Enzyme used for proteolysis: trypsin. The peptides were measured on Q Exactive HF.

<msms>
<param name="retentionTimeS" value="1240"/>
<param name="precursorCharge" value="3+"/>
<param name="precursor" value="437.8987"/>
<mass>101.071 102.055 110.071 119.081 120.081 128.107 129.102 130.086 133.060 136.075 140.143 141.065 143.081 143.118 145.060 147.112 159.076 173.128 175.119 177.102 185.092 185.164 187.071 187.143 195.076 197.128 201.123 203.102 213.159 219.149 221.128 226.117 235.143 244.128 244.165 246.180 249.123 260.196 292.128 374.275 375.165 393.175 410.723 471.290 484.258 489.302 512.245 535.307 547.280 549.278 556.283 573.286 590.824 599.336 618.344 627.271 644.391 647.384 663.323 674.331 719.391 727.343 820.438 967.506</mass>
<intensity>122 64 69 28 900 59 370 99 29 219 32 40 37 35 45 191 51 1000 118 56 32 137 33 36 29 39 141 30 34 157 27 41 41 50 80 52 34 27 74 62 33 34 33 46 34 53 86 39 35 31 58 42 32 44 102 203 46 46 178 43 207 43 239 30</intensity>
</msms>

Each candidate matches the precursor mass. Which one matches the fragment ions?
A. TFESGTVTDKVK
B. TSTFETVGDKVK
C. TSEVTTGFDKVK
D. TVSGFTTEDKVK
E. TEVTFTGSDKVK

TVSGFTTEDKVK, candidate D.

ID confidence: very strong
Assigned peaks:
a2	173.128
imm. F	120.081
y1-H2O	129.102
y7	820.438
y6	719.391
y1	147.112
b2	201.123
y5	618.344
y1-NH3	130.086
int. SGF	292.128
imm. E	102.055
y3	374.275
y10 2+	556.283
y4	489.302
y2	246.180
int. DK	244.128
y4-H2O	471.290
int. SG	145.060
y10-H2O 2+	547.280
int. SGFT	393.175
y8 2+	484.258
int. FT	249.123
y7 2+	410.723
int. TT-H2O	185.092
y8	967.506
int. TT	203.102
int. FT-CO	221.128